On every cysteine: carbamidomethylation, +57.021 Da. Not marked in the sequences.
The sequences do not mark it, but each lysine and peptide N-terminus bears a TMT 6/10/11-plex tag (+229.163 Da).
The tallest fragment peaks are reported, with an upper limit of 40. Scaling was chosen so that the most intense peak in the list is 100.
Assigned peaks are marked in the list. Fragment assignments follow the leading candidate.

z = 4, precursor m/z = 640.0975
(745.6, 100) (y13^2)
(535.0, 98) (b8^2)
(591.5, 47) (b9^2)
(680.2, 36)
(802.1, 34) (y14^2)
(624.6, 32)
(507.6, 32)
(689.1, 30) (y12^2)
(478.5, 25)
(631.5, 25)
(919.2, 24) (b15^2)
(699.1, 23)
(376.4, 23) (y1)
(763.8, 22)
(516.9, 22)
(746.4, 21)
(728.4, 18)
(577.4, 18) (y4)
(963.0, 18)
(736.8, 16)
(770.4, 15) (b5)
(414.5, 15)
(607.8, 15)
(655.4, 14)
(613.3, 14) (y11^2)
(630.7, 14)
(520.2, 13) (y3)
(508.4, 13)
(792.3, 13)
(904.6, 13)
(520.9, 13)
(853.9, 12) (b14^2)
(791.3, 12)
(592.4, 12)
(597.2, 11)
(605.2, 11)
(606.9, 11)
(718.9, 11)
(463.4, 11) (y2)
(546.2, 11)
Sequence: VVTLQGQIIEQSGTMSGGGSK and a sodium ion in place of a proton (+21.982 Da), position not fixed by the fragments (low)

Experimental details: Organisms in this study: Homo sapiens and Mus musculus. Recorded for this sample: material: sorted blood reticulocytes; method: TMT multiplexed, SPS-MS3 with FAIMS; fraction: BPRP fraction 11. Proteins were cut into peptides with trypsin. Ions fragmented via CID. Expect fragment mass errors of up to 0.5 m/z.